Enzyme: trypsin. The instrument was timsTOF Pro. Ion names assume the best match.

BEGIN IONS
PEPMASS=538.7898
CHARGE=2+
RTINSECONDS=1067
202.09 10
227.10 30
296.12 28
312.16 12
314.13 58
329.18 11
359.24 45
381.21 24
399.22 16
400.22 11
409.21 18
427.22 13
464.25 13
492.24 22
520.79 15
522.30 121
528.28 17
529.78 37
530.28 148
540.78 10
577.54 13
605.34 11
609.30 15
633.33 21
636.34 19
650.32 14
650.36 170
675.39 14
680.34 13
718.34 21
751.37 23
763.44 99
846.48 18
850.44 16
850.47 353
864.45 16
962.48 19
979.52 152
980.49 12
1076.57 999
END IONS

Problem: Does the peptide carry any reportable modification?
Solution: No modification to report.

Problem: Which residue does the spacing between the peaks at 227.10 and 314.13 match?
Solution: Gap: 87.03 | Match: serine (S) | Residue mass: 87.03

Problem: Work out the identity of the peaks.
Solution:
359.24 y3
522.30 y4
650.36 y5
763.44 y6
850.47 y7
979.52 y8
227.10 b2
314.13 b3
427.22 b4
718.34 b6
633.33 y5-NH3
962.48 y8-NH3
296.12 b3-H2O
409.21 b4-H2O
399.22 a4
529.78 precursor-H2O 2+
530.28 precursor-NH3 2+
1076.57 precursor
329.18 int. SLQ
492.24 int. SLQY

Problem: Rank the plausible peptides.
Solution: PESLQYLAR (99%)

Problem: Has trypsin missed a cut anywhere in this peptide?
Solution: No missed sites.

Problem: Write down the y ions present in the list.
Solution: y3, y4, y5, y6, y7 and y8.

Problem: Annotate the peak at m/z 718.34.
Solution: That peak, m/z 718.34, is b6: the first 6 residues (PESLQY), charge 1+.